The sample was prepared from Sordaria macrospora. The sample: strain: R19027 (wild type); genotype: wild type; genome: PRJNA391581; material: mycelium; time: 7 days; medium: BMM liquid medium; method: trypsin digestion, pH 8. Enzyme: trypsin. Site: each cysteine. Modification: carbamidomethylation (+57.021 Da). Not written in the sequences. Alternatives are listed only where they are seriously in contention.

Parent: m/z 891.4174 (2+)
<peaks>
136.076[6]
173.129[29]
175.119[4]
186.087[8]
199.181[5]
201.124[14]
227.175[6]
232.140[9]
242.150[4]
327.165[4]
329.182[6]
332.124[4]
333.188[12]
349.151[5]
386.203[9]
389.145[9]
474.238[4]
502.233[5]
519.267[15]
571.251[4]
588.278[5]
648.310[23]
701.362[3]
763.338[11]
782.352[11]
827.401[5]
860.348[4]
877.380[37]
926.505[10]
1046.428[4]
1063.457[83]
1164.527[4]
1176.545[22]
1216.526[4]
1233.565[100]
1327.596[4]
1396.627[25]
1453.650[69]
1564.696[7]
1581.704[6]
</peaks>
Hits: {"SLQGYGLWNDEWTGR": 0.99}
Formula: C80H112N22O25; Monoisotopic mass: 1780.8169 Da; Share of listed intensity explained: 87%; Bonds covered: 13 of 14; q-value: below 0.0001; Measured neutral mass: 1780.820 Da
Marked peaks:
175.119 y1
232.140 y2
333.188 y3
519.267 y4
648.310 y5
763.338 y6
877.380 y7
1063.457 y8
1176.545 y9
1233.565 y10
1396.627 y11
1453.650 y12
1581.704 y13
201.124 b2
329.182 b3
386.203 b4
860.348 y7-17
1046.428 y8-17
782.352 y13-18^2+
588.278 b6-18
701.362 b7-18
173.129 a2
186.087 internal QG
242.150 internal LQ
349.151 internal QGY
136.076 imm Y